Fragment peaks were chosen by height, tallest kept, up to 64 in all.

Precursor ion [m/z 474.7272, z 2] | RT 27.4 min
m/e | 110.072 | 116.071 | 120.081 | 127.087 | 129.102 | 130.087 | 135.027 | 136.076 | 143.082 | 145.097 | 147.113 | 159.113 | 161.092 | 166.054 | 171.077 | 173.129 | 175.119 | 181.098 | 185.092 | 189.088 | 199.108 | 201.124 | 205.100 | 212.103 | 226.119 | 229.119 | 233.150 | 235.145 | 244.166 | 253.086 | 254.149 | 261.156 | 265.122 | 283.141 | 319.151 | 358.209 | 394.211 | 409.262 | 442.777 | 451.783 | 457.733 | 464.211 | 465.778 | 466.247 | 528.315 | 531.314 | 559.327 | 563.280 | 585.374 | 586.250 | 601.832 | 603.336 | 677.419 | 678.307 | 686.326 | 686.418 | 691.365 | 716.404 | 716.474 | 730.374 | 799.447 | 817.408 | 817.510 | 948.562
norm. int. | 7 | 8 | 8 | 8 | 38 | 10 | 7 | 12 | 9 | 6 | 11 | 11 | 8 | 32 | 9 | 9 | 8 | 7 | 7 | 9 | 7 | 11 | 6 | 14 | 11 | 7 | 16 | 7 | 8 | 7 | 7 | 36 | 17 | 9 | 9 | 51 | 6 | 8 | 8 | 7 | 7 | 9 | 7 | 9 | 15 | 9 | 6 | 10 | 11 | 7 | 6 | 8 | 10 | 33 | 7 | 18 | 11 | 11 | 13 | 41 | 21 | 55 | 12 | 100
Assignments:
147.113	y1
261.156	y2
358.209	y3
528.315	y5
730.374	y7
817.408	y8
129.102	y1-H2O
130.087	y1-NH3
Likeliest peptide: MSSDGLPNK (confidence 99%)
Modified residues: none; Formula: C38H65N11O15S; Calculated mass: 947.4382 Da; Precursor error: +1.7 ppm; Explained intensity: 28%; Neutral mass: 947.440 Da; Order not fixed by the main ion series: S3-D4, G5-L6

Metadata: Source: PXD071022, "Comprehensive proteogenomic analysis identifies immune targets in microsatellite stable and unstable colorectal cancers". Sample organism: Homo sapiens. Sample conditions: material: primary tumor tissue (colon); clinical group: gastrointestinal stromal tumor; extract: HLA class I peptides (W6/32 immunoprecipitation). Digestion enzyme: none used. The experiment used Orbitrap Ascend as its mass spectrometer.